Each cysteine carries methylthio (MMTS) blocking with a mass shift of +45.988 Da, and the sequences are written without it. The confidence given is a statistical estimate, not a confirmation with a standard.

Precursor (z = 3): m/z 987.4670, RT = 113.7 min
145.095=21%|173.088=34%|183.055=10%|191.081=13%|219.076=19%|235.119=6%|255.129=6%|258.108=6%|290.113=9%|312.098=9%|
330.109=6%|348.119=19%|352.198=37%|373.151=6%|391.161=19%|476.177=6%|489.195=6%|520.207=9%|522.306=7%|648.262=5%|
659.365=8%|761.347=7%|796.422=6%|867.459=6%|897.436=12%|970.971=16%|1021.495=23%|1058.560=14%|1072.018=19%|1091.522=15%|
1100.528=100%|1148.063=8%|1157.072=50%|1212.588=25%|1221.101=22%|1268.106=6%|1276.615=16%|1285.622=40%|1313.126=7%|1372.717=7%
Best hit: TAW(diox)EQLGTTFNDEAQQQLAHHGLPHV
Chance of being right: 0.90
Chemical formula: C129H190N38O43; Calculated monoisotopic mass: 2959.3849 Da; Mass error: -1.9 ppm; Share of listed intensity explained: 80%; Backbone bonds with an ion: 13 of 25; Neutral mass: 2959.379 Da
Explained peaks: 352.20 y3 +PHV | 522.31 y5 +GL | 659.37 y6 +H | 796.42 y7 +H | 867.46 y8 +A | 897.44 y16++ | 970.97 y17++ +F | 1021.50 y18++ +T | 1072.02 y19++ +T | 1100.53 y20++ +G | 1157.07 y21++ +L | 1221.10 y22++ +Q | 1285.62 y23++ +E | 391.16 b3 +TAW(diox) | 520.21 b4 +E | 648.26 b5 +Q | 761.35 b6 +L | 1091.52 y20-H2O++ | 1148.06 y21-H2O++ | 1212.59 y22-NH3++ | 1276.62 y23-H2O++ | 373.15 b3-H2O | 145.10 a2 | 235.12 internal PH | 258.11 internal EQ | 290.11 internal AW(diox) | 330.11 internal W(diox)E-H2O | 348.12 internal W(diox)E | 476.18 internal W(diox)EQ

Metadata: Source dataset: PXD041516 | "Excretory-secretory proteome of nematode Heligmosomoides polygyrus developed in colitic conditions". The sample originates from Heligmosomoides polygyrus bakeri. Sample conditions: material: excretory-secretory products; time: L4 stage (6 days post infection). Proteins were cut into peptides with trypsin. Data were collected on LTQ Orbitrap Elite.